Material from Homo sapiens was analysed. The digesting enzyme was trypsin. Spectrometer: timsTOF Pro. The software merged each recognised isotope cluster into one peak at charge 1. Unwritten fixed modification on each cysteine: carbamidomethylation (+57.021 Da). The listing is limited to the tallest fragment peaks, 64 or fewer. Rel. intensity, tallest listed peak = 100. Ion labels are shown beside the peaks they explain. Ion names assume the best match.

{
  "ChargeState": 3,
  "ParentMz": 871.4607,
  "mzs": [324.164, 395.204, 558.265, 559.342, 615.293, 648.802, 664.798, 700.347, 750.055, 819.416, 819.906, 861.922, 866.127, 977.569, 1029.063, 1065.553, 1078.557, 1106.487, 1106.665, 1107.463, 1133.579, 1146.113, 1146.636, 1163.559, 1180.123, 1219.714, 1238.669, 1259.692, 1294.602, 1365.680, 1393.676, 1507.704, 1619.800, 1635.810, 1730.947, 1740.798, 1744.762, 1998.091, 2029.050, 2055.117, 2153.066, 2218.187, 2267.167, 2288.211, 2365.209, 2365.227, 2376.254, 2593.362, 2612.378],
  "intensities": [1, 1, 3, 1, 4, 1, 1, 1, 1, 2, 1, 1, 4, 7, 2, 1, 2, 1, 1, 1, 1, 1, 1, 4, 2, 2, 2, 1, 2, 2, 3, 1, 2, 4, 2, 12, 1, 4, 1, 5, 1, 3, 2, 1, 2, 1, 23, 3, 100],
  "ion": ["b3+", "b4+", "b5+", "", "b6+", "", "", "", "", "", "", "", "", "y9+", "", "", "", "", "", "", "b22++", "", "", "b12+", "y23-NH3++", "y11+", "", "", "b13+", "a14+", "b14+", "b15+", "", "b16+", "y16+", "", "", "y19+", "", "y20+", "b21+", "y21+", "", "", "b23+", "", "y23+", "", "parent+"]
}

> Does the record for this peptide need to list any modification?
No, none to report.

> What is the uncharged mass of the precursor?
Taking the proton mass 1.00728 off the m/z and then multiplying by 3 gives 2611.360 Da.

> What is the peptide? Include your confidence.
{"HVSAYGPGLSHGMVNKPATFTIVTK": "confident"}